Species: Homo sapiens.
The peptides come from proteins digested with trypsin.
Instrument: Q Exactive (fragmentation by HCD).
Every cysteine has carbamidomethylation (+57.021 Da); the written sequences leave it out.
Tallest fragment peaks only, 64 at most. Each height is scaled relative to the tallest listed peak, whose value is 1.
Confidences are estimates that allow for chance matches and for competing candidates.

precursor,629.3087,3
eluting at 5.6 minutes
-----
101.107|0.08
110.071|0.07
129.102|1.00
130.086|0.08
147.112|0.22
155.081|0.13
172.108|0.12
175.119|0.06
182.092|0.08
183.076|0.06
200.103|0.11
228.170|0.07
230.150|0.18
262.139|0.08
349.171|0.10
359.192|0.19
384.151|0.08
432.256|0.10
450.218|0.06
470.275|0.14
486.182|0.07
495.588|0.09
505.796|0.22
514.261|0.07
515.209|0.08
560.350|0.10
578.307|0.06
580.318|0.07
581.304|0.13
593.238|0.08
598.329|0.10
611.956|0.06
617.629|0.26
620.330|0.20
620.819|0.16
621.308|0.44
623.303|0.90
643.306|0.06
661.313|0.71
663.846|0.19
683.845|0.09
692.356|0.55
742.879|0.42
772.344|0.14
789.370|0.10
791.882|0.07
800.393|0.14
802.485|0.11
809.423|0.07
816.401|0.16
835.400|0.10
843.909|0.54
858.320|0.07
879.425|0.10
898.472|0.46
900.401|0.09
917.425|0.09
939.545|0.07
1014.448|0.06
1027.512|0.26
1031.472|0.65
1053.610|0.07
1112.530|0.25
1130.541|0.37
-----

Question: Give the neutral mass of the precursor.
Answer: In daltons, 1884.904, from (m/z − 1.00728) × 3.

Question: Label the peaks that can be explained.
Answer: y1 (175.119), y4 (432.256), y5 (560.350), y7 (802.485), y8 (939.545), y8++ (470.275), y9++ (505.796), y11++ (620.330), y12++ (663.846), y13++ (692.356), y14++ (742.879), y15++ (800.393), y16++ (843.909), y17++ (879.425), b2 (200.103), y13-NH3++ (683.845), y15-NH3++ (791.882), y16-NH3++ (835.400), b2-H2O (182.092), b2-NH3 (183.076), b4-H2O (384.151), b5-NH3 (486.182), b9-H2O (858.320), a2 (172.108), p-H2O+++ (623.303), Imm-K (101.107), Imm-H (110.071)

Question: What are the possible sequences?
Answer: {"QASDTGSNDAHNKKAVSR": "confident"}
Apparently also in the isolation window: KVNQQPNTSDK (2+), giving y1 (147.112), b2 (228.170), y2 (262.139), y3 (349.171), y4 (450.218), b5 (598.329), y6 (661.313), y7 (789.370), b7 (809.423), y8 (917.425), y9 (1031.472), b10 (1112.530), y10 (1130.541)